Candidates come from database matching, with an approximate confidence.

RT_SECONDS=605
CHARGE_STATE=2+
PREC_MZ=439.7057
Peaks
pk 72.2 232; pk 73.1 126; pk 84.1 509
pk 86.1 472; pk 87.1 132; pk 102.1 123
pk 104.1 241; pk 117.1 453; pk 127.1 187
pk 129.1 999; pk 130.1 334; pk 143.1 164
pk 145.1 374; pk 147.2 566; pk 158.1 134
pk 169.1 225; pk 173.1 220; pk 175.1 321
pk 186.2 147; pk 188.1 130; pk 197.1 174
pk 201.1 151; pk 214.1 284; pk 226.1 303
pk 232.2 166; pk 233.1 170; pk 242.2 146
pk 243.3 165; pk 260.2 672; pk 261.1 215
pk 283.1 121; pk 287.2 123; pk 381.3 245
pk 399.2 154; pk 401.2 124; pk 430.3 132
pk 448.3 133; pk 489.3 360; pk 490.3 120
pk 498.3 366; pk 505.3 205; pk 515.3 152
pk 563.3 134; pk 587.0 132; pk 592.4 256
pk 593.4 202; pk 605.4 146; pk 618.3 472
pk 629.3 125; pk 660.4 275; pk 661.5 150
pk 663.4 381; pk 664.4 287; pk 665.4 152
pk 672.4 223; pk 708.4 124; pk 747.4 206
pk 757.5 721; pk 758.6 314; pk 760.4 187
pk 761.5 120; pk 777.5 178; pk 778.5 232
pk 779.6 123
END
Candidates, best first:
#1 AC[+57.0215]DTGLNK - 0.80
#2 anything else - 0.20
Measured neutral mass: 877.397 Da
Annotation: {"129.1": "y1-18", "147.2": "y1", "86.1": "L/I immonium", "618.3": "b6", "214.1": "b2-18", "505.3": "b5", "232.2": "b2", "448.3": "b4"}

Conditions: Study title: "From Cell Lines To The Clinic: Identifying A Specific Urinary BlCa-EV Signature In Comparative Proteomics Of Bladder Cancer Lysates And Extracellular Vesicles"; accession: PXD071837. Derived from Homo sapiens. Proteins were digested with trypsin. The measurements used Orbitrap Eclipse as the mass spectrometer and HCD for fragmentation. Expect fragment mass errors of up to 0.5 m/z.